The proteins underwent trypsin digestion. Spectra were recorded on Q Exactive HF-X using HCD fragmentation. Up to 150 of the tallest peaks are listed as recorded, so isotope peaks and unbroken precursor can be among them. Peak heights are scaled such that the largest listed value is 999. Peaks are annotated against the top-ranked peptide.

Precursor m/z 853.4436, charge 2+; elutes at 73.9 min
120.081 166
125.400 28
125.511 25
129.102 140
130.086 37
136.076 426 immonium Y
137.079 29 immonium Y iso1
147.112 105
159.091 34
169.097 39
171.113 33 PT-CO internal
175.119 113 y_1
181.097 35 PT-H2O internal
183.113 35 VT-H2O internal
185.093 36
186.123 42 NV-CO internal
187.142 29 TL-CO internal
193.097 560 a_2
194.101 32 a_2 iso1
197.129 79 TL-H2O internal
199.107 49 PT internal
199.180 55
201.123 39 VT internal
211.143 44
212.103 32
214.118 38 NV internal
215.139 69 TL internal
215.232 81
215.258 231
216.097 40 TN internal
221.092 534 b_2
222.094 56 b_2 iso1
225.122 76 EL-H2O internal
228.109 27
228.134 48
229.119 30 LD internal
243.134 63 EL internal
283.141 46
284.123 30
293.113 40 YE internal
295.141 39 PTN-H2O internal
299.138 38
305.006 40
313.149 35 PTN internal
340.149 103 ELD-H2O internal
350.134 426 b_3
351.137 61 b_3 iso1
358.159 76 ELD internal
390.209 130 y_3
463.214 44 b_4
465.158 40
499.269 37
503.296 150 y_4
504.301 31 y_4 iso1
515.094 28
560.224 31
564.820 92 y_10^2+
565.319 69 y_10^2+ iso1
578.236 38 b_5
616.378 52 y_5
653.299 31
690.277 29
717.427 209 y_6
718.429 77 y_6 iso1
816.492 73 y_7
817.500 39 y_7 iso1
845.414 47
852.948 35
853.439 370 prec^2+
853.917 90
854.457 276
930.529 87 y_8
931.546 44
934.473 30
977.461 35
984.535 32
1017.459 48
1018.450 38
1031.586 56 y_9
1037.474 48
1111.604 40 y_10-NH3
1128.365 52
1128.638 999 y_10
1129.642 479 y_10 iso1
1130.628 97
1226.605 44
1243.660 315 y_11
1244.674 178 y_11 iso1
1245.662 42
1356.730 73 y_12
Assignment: GYELDPTNVTLLTNR
Reliability: very high, 99%
Mods: none
Chemical formula: C74H120N20O26
Precursor mass error: +2.6 ppm
Matched intensity: 74%
Bond coverage: 12 of 14
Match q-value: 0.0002
Observed mass: 1704.873 Da